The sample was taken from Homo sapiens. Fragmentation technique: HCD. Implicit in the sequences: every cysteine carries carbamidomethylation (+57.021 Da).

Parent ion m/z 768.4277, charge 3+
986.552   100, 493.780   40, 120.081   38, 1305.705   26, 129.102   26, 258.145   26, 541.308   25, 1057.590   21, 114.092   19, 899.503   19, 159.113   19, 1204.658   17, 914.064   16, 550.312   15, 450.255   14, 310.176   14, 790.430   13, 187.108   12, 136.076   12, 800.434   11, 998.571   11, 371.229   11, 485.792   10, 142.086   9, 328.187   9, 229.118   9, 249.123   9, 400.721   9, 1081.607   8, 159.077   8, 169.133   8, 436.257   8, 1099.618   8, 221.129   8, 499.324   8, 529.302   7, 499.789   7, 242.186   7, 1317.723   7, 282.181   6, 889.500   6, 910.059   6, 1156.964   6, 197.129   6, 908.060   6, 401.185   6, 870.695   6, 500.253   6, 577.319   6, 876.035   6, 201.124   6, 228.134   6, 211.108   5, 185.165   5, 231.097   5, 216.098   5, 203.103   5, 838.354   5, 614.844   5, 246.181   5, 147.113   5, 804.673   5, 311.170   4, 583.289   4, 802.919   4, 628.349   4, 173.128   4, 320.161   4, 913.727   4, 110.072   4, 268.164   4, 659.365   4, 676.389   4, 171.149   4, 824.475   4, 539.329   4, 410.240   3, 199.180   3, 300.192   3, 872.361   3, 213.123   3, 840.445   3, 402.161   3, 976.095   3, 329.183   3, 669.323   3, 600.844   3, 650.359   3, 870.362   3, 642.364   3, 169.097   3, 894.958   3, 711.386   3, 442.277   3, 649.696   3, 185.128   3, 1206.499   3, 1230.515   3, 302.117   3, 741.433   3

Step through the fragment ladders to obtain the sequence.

The precursor's neutral mass is 2302.261 Da, given m/z 768.4277 and charge 3+.

The y series is read from the C-terminus and starts from water plus a proton (19.018):
y1 147.113: +128.095 = K
y2 246.181: +99.068 = V
y(n) 577.319: +331.138 = an open gap
y(n) 676.389: +99.070 = V
y(n) 790.430: +114.041 = N
y(n) 889.500: +99.070 = V
y(n) 986.552: +97.052 = P
y(n) 1057.590: +71.038 = A
y(n) 1204.658: +147.068 = F
y(n) 1305.705: +101.047 = T
Remainder from the last y ion to MH+: 997.56 = an open gap

b ions in order from the N-terminus, measured from a proton (1.007):
b2 159.077: +158.070 = a gap that could be A + S, or G + T
b3 258.145: +99.068 = V
b4 371.229: +113.084 = L/I
b5 499.324: +128.095 = K
b(n) 800.434: +301.110 = a gap that could be D + W
b(n) 899.503: +99.069 = V
b(n) 998.571: +99.068 = V
b(n) 1099.618: +101.047 = T
b(n) 1317.723: +218.105 = a gap that could be A + F

So far the sequence reads [158.070]VLK[301.110]VVTFAPVNV[331.138]VK, with masses in place of the unread parts. Mass does not tell L from I, so L stands for either.

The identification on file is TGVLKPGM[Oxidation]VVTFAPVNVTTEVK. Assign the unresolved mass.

158.070: TG, 158.069 by calculation
301.110: PGM[Oxidation], 301.110 by calculation
331.138: TTE, 331.138 by calculation
Its calculated mass is 2302.261 Da, and the precursor gives 2302.261.

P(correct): 0.99
Ion assignments:
- immonium F, 120.08
- y1-H2O, 129.10
- y1, 147.11
- b2, 159.08
- internal AP, 169.10
- internal PV-CO, 169.13
- internal VT-CO, 173.13
- internal PV, 197.13
- internal VT, 201.12
- internal TT, 203.10
- internal EV-H2O, 211.11
- internal TF-CO, 221.13
- internal EV, 229.12
- internal TE, 231.10
- internal LK, 242.19
- y2, 246.18
- internal TF, 249.12
- b3, 258.15
- internal APV, 268.16
- internal VVT-H2O, 282.18
- internal VVT, 300.19
- internal PGM[Oxidation], 302.12
- internal PVN, 311.17
- internal TFA, 320.16
- b4, 371.23
- b8^2+, 400.72
- internal PGM[Oxidation]V, 401.19
- internal PVNV, 410.24
- b9^2+, 450.26
- y9^2+, 493.78
- b5, 499.32
- b10^2+, 499.79
- internal PGM[Oxidation]VV, 500.25
- y10^2+, 529.30
- b11-H2O^2+, 541.31
- b11^2+, 550.31
- y5, 577.32
- b12-H2O^2+, 614.84
- b13-H2O^2+, 650.36
- b13^2+, 659.37
- y6, 676.39
- y7, 790.43
- b8, 800.43
- y8, 889.50
- b9, 899.50
- y9, 986.55
- b10, 998.57
- y10, 1057.59
- b11-H2O, 1081.61
- b11, 1099.62
- y11, 1204.66
- y12, 1305.71
- b13, 1317.72